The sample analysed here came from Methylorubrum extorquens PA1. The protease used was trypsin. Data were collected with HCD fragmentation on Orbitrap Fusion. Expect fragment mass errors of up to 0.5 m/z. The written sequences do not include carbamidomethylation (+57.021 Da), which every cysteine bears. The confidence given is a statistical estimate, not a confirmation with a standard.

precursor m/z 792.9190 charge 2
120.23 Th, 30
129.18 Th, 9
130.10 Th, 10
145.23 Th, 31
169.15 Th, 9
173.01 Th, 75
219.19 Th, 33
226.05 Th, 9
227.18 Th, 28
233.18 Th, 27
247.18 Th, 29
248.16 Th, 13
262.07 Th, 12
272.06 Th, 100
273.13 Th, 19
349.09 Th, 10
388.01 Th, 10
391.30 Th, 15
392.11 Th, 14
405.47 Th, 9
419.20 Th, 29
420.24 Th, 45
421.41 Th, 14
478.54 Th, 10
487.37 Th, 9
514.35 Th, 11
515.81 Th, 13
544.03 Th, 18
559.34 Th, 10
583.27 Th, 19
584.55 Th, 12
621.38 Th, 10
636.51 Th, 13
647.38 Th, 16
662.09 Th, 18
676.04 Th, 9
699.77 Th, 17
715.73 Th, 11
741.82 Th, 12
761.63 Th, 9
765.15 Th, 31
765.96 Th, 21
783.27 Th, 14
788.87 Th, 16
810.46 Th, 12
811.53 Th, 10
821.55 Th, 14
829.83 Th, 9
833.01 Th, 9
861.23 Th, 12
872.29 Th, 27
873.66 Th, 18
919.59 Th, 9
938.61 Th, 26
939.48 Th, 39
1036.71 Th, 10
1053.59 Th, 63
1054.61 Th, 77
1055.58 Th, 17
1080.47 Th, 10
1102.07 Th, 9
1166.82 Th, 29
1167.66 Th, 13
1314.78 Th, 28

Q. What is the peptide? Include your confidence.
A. TAVFIDGANLYATTK
Confidence in the match: 99%

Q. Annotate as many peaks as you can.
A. 120.23 imm(F), 129.18 y1-18, 130.10 y1-17, 145.23 a2, 173.01 b2, 272.06 b3, 349.09 y3, 391.30 a4, 419.20 b4, 420.24 y4, 421.41 y4 iso1, 514.35 b5-18, 583.27 y5, 647.38 b6, 810.46 y7, 938.61 y9, 1053.59 y10, 1166.82 y11, 1167.66 y11 iso1

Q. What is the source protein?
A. NYN domain-containing protein (BK022_10455, A0A1S1P6F0), residues 7 to 21; it is shared, with other genes numbering 1.

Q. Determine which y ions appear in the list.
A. y3, y4, y5, y7, y9, y10 and y11.